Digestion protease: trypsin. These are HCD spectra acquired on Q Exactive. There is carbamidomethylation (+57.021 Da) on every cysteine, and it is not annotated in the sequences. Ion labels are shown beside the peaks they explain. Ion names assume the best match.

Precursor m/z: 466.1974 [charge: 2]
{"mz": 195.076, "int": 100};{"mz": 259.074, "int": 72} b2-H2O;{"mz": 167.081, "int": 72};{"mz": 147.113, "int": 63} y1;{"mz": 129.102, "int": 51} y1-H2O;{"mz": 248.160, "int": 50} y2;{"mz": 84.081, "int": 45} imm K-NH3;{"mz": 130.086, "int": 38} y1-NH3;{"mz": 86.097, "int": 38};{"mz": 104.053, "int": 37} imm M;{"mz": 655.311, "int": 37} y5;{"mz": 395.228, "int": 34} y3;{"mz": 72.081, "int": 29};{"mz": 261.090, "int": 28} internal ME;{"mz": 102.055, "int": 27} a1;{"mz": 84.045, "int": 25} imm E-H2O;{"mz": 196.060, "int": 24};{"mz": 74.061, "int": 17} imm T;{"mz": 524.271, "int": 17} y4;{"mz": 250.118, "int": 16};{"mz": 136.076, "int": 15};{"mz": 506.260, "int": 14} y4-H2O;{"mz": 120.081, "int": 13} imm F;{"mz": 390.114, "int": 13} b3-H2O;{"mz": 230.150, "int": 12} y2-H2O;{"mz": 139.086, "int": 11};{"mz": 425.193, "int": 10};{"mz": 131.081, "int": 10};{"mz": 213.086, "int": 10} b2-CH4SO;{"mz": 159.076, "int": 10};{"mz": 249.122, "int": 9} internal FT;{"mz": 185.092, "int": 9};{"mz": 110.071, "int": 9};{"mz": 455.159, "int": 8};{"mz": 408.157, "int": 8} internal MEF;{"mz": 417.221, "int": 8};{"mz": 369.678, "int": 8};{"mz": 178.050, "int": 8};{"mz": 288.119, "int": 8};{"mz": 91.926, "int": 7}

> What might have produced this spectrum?
EM(ox)MEFTK, probability 95%